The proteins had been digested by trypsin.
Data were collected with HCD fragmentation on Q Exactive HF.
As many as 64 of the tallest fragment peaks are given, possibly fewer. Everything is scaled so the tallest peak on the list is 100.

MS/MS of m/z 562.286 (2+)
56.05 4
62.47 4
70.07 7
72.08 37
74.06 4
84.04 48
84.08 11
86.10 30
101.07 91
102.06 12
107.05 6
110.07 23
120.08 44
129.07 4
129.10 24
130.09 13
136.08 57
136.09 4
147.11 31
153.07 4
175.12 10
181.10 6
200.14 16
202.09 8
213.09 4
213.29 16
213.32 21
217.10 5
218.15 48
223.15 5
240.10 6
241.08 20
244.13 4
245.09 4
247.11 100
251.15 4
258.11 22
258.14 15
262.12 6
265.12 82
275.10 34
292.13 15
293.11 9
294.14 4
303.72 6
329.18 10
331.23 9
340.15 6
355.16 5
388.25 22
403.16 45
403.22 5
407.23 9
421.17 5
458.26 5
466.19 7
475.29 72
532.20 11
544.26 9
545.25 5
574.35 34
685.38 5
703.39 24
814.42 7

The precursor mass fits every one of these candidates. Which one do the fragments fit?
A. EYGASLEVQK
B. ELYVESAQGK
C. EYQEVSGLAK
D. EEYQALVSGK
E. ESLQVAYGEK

EYQEVSGLAK, labeled C. b and y ions matched: 4 for A, 1 for B, 9 for C, 2 for D and 1 for E.

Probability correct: 99%
Fragment matches:
- V immonium, 72.08
- E-18 immonium, 84.04
- K-17 immonium, 84.08
- L/I immonium, 86.10
- Q immonium, 101.07
- a1, 102.06
- y1-18, 129.10
- y1-17, 130.09
- Y immonium, 136.08
- y1, 147.11
- y2-18, 200.14
- y2, 218.15
- internal QE-18, 240.10
- internal VSG, 244.13
- internal QE, 258.11
- internal SGL, 258.14
- a2, 265.12
- b2-18, 275.10
- internal YQ, 292.13
- b2, 293.11
- internal SGLA, 329.18
- y3, 331.23
- y4, 388.25
- b3-18, 403.16
- y8-18^2, 407.23
- b3, 421.17
- y5-17, 458.26
- y5, 475.29
- b4-18, 532.20
- y6, 574.35
- y7-18, 685.38
- y7, 703.39
- y8-17, 814.42